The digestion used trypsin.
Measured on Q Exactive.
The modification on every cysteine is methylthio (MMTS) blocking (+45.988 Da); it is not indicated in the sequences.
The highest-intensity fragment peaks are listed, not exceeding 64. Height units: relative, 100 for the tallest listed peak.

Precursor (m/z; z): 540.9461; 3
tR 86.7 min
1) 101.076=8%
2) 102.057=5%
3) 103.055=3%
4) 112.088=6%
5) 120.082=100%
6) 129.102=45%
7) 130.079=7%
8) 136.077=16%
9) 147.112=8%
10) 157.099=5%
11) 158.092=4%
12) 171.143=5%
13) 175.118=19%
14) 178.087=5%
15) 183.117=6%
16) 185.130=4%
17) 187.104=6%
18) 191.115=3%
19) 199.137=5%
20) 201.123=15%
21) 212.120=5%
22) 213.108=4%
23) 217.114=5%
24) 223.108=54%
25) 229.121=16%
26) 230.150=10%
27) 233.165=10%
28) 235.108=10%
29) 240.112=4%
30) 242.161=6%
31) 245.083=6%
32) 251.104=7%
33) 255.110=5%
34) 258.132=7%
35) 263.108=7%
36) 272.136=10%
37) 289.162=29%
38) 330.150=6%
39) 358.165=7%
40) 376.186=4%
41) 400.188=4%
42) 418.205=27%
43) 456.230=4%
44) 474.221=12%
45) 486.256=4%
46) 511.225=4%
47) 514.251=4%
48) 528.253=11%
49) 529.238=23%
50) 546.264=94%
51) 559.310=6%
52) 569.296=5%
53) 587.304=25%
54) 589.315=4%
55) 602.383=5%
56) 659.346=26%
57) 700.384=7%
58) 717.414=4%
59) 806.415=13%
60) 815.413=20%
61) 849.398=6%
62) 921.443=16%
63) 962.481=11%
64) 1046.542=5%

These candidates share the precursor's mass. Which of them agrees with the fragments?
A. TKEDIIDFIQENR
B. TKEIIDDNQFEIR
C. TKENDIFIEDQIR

The answer is A. The b and y ions that match come to 13 for A, 6 for B and 2 for C.

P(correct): 0.99
Interpreted peaks:
  102.057 immonium E
  112.088 immonium R-NH3
  120.082 immonium F
  158.092 y1-NH3
  175.118 y1
  230.150 b2
  272.136 y2-NH3
  289.162 y2
  376.186 internal IDF
  418.205 y3
  474.221 b4
  486.256 internal KEDI
  528.253 y4-H2O
  529.238 y4-NH3
  546.264 y4
  559.310 a5
  569.296 b5-H2O
  587.304 b5
  659.346 y5
  700.384 b6
  806.415 y6
  815.413 b7
  921.443 y7
  962.481 b8